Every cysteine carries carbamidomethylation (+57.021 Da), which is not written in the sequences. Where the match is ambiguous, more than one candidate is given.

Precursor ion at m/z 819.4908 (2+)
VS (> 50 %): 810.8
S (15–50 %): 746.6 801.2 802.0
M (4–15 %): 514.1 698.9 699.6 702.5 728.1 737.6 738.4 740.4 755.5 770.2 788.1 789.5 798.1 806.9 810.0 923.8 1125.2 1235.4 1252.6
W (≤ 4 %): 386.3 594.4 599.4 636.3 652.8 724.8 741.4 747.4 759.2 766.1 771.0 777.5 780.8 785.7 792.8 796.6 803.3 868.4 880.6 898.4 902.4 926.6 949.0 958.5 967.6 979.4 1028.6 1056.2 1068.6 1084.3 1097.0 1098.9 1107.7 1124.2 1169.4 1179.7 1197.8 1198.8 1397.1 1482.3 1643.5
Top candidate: QLAKETVKPEKPAAK (prob. 0.99)
Modifications: none
Chemical formula: C73H128N20O22
Calculated mass: 1636.9512 Da
Bonds covered: 7 of 14
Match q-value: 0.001
Organism: Trichococcus patagoniensis
Observed mass: 1636.967 Da
Order not shown by the fragments: A3-E5, T6-V7, P9-E10, P12-K15
Peak annotations: y(4) at 386.3 | y(5) at 514.1 | y(13)(2+) at 698.9 | y(7) at 740.4 | y(7) iso1 at 741.4 | b(14)(2+) or y(14)-H2O(2+) at 746.6 | y(14)(2+) at 755.5 | b(7) at 770.2 | prec-H2O(2+) at 810.8 | y(8) at 868.4 | b(8) at 898.4 | y(10) at 1068.6 | y(11)-H2O at 1179.7 | b(11) at 1252.6

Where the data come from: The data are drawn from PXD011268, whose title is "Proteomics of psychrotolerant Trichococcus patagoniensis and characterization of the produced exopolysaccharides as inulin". This sample is of Trichococcus patagoniensis origin. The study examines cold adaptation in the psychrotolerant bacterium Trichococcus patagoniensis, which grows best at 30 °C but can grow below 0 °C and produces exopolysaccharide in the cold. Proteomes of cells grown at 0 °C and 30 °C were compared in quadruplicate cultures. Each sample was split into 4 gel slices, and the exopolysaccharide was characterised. Recorded for this sample: strain: DSM 18806T; material: cells; treatment: growth at 0 °C; extract: French press lysate, in-gel tryptic digest; fraction: gel slice c. Digestion of the proteins employed trypsin. Data were collected with CID fragmentation on LTQ Orbitrap. MS2 resolution: low (0.5 m/z tolerance).